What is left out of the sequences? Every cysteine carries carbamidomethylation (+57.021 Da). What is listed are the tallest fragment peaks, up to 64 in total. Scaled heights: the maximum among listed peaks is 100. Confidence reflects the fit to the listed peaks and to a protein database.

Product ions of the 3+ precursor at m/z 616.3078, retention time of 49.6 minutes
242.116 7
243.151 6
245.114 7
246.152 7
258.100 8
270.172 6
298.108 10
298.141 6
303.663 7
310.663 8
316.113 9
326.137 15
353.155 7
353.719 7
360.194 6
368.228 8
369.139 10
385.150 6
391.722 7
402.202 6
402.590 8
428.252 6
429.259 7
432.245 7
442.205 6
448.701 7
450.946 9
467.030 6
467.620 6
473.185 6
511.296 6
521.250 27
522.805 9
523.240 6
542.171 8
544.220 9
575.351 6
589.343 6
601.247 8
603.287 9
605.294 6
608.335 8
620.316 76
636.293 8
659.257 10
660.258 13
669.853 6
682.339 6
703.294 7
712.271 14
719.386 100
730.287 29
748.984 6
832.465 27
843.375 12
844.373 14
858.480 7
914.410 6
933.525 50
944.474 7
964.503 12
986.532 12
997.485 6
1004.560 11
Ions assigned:
521.250 y4
620.316 y5 +V
310.663 y5^2
719.386 y6 +V
360.194 y6^2
832.465 y7 +L
933.525 y8 +T
1004.560 y9 +A
473.185 b4
659.257 b6 +GE
730.287 b7 +A
843.375 b8 +L
914.410 b9 +A
603.287 y5-NH3
986.532 y9-H2O
326.137 b3-H2O
712.271 b7-H2O
316.113 internal EGE
Peptide candidates:
#1 EDVEGEALATLVVNTMR (0.99)
Modifications: none | Calculated mass: 1845.9142 Da | Precursor error: -6.8 ppm | Matched intensity: 56% | Bonds covered: 9 of 16 | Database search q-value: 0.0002 | Species: Escherichia coli | Residues the ladder does not order: E1-E4, G5-E6, N14-R17

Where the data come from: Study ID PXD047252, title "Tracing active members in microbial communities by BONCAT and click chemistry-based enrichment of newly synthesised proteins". Species listed for the study: Saccharomyces cerevisiae and Escherichia coli str. K-12 substr. W3110. The sample: extract: newly synthesised protein eluate (amino acid-blocked streptavidin beads). Enzyme: trypsin. Acquisition instrument: Bruker Daltonics timsTOF series.